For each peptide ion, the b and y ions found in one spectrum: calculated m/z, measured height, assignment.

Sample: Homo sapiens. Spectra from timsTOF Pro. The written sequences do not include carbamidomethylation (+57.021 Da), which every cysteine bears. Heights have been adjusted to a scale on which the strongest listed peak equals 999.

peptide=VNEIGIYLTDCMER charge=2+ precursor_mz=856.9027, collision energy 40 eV
214.119=592 [b(2)]  304.162=500 [y(2)]  343.161=999 [b(3)]  513.267=432 [b(5)]  595.233=561 [y(4)]
626.351=438 [b(6)]  710.260=611 [y(5)]  789.414=370 [b(7)]  811.307=419 [y(6)]  924.391=617 [y(7)]
1087.455=327 [y(8)]  1200.539=228 [y(9)]  1257.560=426 [y(10)]  1370.644=537 [y(11)]  1499.687=68 [y(12)]

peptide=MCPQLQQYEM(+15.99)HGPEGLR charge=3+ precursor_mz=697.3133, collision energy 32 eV
292.078=774 [b(2)]  602.774=754 [y(10)++]  628.341=823 [y(6)]  765.400=989 [y(7)]  787.375=872 [y(13)++]
851.404=999 [y(14)++]  899.931=920 [y(15)++]  912.436=735 [y(8)]  1041.478=646 [y(9)]  1332.600=989 [y(11)]

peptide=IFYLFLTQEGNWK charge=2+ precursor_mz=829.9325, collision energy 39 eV
261.160=538 [b(2)]  333.192=588 [y(2)]  424.223=360 [b(3)]  447.235=417 [y(3)]  504.257=322 [y(4)]
537.307=348 [b(4)]  633.299=594 [y(5)]  684.376=538 [b(5)]  761.358=999 [y(6)]  797.460=715 [b(6)]
862.405=512 [y(7)]  898.507=322 [b(7)]  975.489=904 [y(8)]  1122.558=373 [y(9)]  1212.630=57 [b(10)]
1235.642=354 [y(10)]  1398.705=645 [y(11)]  1545.774=487 [y(12)]